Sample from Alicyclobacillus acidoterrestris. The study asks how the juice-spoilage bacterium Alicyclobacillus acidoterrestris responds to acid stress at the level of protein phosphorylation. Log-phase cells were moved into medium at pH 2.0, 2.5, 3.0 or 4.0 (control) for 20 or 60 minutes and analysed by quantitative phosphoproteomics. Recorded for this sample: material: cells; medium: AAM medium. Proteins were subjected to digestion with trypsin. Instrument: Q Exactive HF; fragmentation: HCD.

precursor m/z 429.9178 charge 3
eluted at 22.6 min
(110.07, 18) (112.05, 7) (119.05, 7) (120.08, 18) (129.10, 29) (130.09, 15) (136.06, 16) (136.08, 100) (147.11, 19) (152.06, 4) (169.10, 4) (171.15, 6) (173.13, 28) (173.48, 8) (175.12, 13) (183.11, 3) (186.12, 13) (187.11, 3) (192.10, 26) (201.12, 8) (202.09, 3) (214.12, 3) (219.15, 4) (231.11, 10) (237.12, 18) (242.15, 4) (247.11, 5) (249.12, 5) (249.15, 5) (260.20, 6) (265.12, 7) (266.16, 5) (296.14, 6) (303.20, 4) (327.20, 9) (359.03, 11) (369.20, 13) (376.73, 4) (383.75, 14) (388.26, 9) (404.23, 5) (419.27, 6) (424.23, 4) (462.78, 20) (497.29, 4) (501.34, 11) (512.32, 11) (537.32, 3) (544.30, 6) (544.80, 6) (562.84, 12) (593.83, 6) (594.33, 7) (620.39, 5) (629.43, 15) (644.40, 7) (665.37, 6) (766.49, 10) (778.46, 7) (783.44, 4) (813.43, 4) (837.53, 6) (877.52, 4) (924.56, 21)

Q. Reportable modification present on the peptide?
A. Modifications to report: none.

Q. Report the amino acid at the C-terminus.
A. K, lysine.

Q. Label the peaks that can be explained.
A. 110.07 [imm(H)] | 129.10 [y1-H2O] | 130.09 [y1-NH3] | 136.08 [imm(Y)] | 147.11 [y1] | 169.10 [internal VS-H2O] | 173.13 [internal TV-CO] | 183.11 [internal TV-H2O] | 187.11 [internal VS] | 201.12 [internal TV] | 237.12 [a2] | 242.15 [internal IGA] | 247.11 [b2-H2O] | 260.20 [y2] | 265.12 [b2] | 266.16 [internal HK] | 296.14 [internal SAH] | 383.75 [y7++] | 388.26 [y4] | 419.27 [y8++] | 424.23 [internal SAHK] | 462.78 [y9++] | 501.34 [y5] | 512.32 [y10++] | 562.84 [y11++] | 629.43 [y6] | 766.49 [y7] | 837.53 [y8] | 924.56 [y9]

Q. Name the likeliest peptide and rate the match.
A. YTVSAHKIGALK [almost certain]

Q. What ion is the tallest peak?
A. m/z: 136.08 | Ion: imm(Y) | Description: the immonium ion of tyrosine

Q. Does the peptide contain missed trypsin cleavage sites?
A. It contains 1, located after K7.

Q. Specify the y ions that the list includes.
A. y1, y2, y4, y5, y6, y7, y8, y9, y10 and y11.

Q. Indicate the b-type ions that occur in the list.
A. b2.